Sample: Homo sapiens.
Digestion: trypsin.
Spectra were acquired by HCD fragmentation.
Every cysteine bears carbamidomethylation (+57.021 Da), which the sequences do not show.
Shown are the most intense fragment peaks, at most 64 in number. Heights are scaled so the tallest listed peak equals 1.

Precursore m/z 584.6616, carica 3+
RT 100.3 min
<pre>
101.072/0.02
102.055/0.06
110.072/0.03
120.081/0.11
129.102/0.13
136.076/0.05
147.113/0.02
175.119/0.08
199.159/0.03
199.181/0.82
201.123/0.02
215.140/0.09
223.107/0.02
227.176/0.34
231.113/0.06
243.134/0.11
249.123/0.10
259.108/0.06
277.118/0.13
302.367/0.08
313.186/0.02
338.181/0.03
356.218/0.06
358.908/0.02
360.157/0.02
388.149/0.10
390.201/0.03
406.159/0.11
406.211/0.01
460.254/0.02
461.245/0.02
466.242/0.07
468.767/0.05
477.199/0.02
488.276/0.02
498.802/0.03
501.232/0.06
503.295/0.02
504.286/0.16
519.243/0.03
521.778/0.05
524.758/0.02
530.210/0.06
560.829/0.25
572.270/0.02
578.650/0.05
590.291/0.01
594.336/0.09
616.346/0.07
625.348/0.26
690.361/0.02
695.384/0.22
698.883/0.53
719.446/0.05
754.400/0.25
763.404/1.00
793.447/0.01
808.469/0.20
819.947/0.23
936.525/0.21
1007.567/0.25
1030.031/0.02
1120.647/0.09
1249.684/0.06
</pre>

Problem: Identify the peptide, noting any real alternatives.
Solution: LLEFELAQLTKQYR
Confidence: 99%

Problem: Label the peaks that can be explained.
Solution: immonium Q (101.072), immonium E (102.055), immonium F (120.081), immonium Y (136.076), y1 (175.119), a2 (199.181), internal LT (215.140), b2 (227.176), internal LE (243.134), internal EF-CO (249.123), internal EF-H2O (259.108), internal EF (277.118), internal LAQ (313.186), y2 (338.181), b3 (356.218), internal EFE-H2O (388.149), internal LEF (390.201), internal EFE (406.159), y7-NH3++ (460.254), y3 (466.242), y7++ (468.767), y8++ (504.286), internal LEFE (519.243), y9++ (560.829), y4 (594.336), y10-H2O++ (616.346), y10++ (625.348), y5 (695.384), y11++ (698.883), y12-H2O++ (754.400), y12++ (763.404), y6 (808.469), y13++ (819.947), y7 (936.525), y8 (1007.567), y9 (1120.647), y10 (1249.684)

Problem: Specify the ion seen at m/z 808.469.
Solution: m/z 808.469 is labelled y6, which refers to the last 6 residues (LTKQYR), charge 1+.